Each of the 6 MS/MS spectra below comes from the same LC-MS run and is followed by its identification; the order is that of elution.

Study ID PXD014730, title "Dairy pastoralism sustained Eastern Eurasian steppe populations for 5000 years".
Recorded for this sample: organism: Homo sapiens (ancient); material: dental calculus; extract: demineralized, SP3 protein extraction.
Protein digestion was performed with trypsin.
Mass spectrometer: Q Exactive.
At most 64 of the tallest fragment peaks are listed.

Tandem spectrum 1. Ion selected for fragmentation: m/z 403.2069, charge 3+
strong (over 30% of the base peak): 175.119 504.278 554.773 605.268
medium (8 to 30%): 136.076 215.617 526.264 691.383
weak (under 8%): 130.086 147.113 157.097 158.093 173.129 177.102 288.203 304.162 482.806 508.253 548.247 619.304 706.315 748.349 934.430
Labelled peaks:
* 175.119 = y1 +R
* 504.278 = y4 +TVE
* 619.304 = y5 +D
* 748.349 = y6 +E
* 526.264 = y8^2 +FR
* 554.773 = y9^2 +G
* 157.097 = b2 +VG
* 304.162 = b3 +F
* 158.093 = y1-NH3
* 548.247 = internal FRED
Proposed peptide: VGFREDTVER (99%)
Precursor mass error: -0.4 ppm | Intensity explained: 68%

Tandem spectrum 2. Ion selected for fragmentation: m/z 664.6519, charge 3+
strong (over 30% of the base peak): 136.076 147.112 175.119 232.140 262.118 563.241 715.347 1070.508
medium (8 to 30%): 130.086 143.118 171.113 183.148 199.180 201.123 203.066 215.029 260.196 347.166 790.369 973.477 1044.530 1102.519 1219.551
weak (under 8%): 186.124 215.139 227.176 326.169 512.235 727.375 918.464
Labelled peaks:
* 175.119 = y1 +R
* 232.140 = y2 +G
* 347.166 = y3 +D
* 790.369 = y7
* 918.464 = y8 +K
* 1219.551 = y11 +DAD
* 203.066 = b2 +SD
* 563.241 = b5 +FNV
* 715.347 = b13^2
* 215.139 = internal IT
* 262.118 = internal FN
* 326.169 = internal PLD
* 512.235 = internal PLDAD
Proposed peptide: SDFNVPLDADKNITDDGR (99%)
Precursor mass error: +5.3 ppm | Intensity explained: 49%

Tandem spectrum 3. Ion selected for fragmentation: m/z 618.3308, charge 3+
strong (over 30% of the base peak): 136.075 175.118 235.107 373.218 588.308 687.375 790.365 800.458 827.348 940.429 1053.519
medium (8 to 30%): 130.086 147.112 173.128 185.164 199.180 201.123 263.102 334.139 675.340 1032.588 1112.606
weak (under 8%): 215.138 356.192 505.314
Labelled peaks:
* 175.118 = y1 +R
* 373.218 = y3 +PT
* 588.308 = y5 +SQ
* 687.375 = y6 +V
* 800.458 = y7 +I
* 827.348 = b7
* 940.429 = b8 +L
* 1053.519 = b9 +L
* 356.192 = y3-NH3
* 201.123 = a2
Proposed peptide: EVDRDPDLLIVSQPTR (90%)
Precursor mass error: +0.8 ppm | Intensity explained: 64%

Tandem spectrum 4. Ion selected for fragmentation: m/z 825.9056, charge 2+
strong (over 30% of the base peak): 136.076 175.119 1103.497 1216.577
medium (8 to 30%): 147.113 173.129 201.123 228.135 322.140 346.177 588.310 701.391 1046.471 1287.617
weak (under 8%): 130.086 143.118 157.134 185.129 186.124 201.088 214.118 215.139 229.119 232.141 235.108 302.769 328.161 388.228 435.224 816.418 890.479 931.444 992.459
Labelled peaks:
* 175.119 = y1 +R
* 232.141 = y2 +G
* 388.228 = y4 +GV
* 588.310 = y6 +AE
* 701.391 = y7 +L
* 816.418 = y8 +D
* 931.444 = y9 +D
* 1046.471 = y10 +D
* 1103.497 = y11 +G
* 1216.577 = y12 +L
* 1287.617 = y13 +A
* 201.123 = b2 +LS
* 435.224 = b4 +YA
* 346.177 = b3-H2O
* 173.129 = a2
* 157.134 = internal AL-CO
* 185.129 = internal AL
* 201.088 = internal AE
* 214.118 = internal GVG
* 229.119 = internal DL
* 235.108 = internal YA
* 322.140 = internal SYA
* 136.076 = imm Y
Proposed peptide: LSYALGDDDLAEGVGR (99%)
Precursor mass error: +4.2 ppm | Intensity explained: 86%

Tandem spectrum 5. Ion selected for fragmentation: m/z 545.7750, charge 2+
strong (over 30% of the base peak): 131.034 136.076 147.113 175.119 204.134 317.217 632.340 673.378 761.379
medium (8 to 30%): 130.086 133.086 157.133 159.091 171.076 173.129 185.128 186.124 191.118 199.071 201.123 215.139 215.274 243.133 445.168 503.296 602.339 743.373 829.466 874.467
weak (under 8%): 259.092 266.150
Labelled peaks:
* 147.113 = y1 +K
* 204.134 = y2 +G
* 317.217 = y3 +I
* 503.296 = y4 +W
* 632.340 = y5 +E
* 761.379 = y6 +E
* 874.467 = y7 +L
* 130.086 = y1-NH3
* 186.124 = y2-H2O
* 743.373 = y6-H2O
* 199.071 = b2-H2O
* 173.129 = internal SL-CO
* 201.123 = internal SL
* 215.139 = internal LE-CO
* 243.133 = internal LE
* 259.092 = internal EE
* 445.168 = internal EEW
* 159.091 = imm W
Proposed peptide: ESLEEWIGK (99%)
Precursor mass error: +1.1 ppm | Intensity explained: 60%

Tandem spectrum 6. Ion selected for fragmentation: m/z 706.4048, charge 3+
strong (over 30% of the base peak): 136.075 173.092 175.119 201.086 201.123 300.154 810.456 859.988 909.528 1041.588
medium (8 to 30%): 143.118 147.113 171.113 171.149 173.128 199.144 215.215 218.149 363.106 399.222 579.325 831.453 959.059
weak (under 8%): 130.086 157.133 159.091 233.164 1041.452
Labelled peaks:
* 147.113 = y1 +K
* 218.149 = y2 +A
* 831.453 = y8
* 1041.588 = y10 +PL
* 810.456 = y15^2
* 859.988 = y16^2 +V
* 909.528 = y17^2 +V
* 959.059 = y18^2 +V
* 201.086 = b2 +AE
* 300.154 = b3 +V
* 399.222 = b4 +V
* 130.086 = y1-NH3
* 201.123 = y2-NH3
* 173.092 = a2
* 143.118 = internal VA-CO
* 171.113 = internal VA
* 171.149 = internal VV-CO
* 199.144 = internal VV
* 579.325 = internal PRPLD
Proposed peptide: AEVVVPRPLDPLSLQEGVAK (90%)
Precursor mass error: +1.6 ppm | Intensity explained: 78%